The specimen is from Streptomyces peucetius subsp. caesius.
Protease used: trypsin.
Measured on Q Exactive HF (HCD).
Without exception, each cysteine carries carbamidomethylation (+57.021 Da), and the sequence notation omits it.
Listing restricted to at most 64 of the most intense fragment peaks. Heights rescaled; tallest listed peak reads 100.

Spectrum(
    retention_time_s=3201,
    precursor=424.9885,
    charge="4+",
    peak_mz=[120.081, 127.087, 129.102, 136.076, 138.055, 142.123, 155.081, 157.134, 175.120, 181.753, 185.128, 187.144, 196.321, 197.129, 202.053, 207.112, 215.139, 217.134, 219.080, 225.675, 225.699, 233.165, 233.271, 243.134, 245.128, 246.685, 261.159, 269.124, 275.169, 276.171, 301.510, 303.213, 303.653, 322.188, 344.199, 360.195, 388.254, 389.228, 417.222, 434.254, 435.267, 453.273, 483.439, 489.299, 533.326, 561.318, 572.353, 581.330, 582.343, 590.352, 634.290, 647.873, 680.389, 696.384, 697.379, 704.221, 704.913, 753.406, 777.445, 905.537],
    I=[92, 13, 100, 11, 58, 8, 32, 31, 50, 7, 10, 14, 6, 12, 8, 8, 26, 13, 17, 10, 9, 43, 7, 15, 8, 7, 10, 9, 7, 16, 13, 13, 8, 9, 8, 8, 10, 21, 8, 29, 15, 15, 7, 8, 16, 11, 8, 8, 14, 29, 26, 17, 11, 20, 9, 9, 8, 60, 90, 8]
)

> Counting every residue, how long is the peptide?
Number of residues: 14.

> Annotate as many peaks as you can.
175.120 (y1) | 303.213 (y2) | 434.254 (y3) | 533.326 (y4) | 680.389 (y5) | 777.445 (y6) | 389.228 (y6 2+) | 905.537 (y7) | 453.273 (y7 2+) | 647.873 (y10 2+) | 219.080 (b2) | 417.222 (y3-NH3) | 155.081 (b2-CH4SO) | 581.330 (b6-CH4SO) | 753.406 (b13-NH3 2+) | 344.199 (PFV internal) | 120.081 (F immonium)

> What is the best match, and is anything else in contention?
AM(ox)ALELFKPFVMKR
Confidence: almost certain

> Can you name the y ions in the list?
y1, y2, y3, y4, y5, y6, y7 and y10.